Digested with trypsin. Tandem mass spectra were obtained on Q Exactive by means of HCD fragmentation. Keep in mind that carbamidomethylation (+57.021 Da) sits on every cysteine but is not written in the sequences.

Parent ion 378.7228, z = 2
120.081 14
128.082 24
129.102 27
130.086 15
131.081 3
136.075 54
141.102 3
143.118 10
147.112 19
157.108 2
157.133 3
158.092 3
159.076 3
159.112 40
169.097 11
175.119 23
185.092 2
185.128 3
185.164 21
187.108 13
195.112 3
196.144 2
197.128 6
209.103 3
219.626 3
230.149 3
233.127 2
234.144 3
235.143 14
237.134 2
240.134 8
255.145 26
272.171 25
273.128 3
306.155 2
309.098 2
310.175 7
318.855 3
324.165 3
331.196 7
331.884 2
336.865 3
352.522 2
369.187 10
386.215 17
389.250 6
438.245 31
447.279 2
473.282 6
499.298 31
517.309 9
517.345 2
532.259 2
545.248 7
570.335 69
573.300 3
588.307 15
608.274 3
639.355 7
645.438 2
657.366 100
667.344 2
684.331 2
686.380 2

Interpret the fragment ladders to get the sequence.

The precursor at m/z 378.7228 with charge 2+ has a neutral mass of 755.431 Da.

Here is the y series, read from the C-terminus and starting from water plus a proton (19.018):
y1 175.119: +156.101 = R
y2 272.171: +97.052 = P
y3 386.215: +114.044 = N
y4 499.298: +113.083 = L/I
y5 570.335: +71.037 = A
y6 657.366: +87.031 = S
Delta mass, final y ion to intact peptide (MH+): 99.07 = V

matched_peptide = VSALNPR; calculated_mass = 755.429 Da. Telling L from I takes more than these masses.

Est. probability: 99%
Annotated peaks: y1 at 175.119, y2 at 272.171, y3 at 386.215, y4 at 499.298, y5 at 570.335, y6 at 657.366, b2 at 187.108, y1-H2O at 157.108, y1-NH3 at 158.092, y2-NH3 at 255.145, y3-NH3 at 369.187, y6-H2O at 639.355, b2-H2O at 169.097, b3-H2O at 240.134, a2 at 159.112, a3 at 230.149, internal SA-CO at 131.081, internal AL-CO at 157.133, internal SA at 159.076, internal AL at 185.128